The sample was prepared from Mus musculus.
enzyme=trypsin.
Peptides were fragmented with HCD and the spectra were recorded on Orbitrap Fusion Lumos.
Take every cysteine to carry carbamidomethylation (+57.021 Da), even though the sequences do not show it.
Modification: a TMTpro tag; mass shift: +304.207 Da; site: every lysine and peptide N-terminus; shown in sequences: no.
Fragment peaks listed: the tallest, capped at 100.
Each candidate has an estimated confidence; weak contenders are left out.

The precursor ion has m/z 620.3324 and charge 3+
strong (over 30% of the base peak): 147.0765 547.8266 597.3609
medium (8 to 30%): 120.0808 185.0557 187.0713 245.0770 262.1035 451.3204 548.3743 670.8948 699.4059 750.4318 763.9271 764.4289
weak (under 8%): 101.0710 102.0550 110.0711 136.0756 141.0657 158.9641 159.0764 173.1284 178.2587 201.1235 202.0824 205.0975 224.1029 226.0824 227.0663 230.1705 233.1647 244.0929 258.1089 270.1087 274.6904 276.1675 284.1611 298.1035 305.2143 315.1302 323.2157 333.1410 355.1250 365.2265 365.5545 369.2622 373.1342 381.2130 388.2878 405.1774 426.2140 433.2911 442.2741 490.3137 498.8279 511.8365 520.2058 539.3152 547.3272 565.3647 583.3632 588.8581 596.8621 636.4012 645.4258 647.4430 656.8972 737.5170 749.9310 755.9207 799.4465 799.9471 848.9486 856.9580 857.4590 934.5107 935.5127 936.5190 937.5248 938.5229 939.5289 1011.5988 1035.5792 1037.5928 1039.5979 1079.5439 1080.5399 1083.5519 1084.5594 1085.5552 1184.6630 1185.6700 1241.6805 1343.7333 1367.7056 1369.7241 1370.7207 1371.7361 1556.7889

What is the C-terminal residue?
Glutamine (Q)

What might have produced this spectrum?
KQNDVFGEADQ (confidence 99%)

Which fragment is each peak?
147.0765 -> y1+ +Q, 262.1035 -> y2+ +D, 333.1410 -> y3+ +A, 737.5170 -> b1+ +K, 369.2622 -> b1++, 433.2911 -> b2++ +Q, 490.3137 -> b3++ +N, 547.8266 -> b4++ +D, 597.3609 -> b5++ +V, 670.8948 -> b6++ +F, 699.4059 -> b7++ +G, 763.9271 -> b8++ +E, 799.4465 -> b9++ +A, 856.9580 -> b10++ +D, 244.0929 -> y2-H2O+, 245.0770 -> y2-NH3+, 315.1302 -> y3-H2O+, 539.3152 -> b4-NH3++, 159.0764 -> GE-CO internal, 187.0713 -> GE internal, 205.0975 -> FG internal, 258.1089 -> GEA internal, 373.1342 -> GEAD internal, 405.1774 -> FGEA internal, 101.0710 -> imm Q, 102.0550 -> imm E, 120.0808 -> imm F, 305.2143 -> cleaved tag, 764.4289 -> b8++ isotope, 799.9471 -> b9++ isotope, 857.4590 -> b10++ isotope

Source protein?
Rab GDP dissociation inhibitor alpha (Gdi1, P50396), residues 437 to 447.

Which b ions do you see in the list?
b1, b2, b3, b4, b5, b6, b7, b8, b9 and b10.

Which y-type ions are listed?
y1, y2 and y3.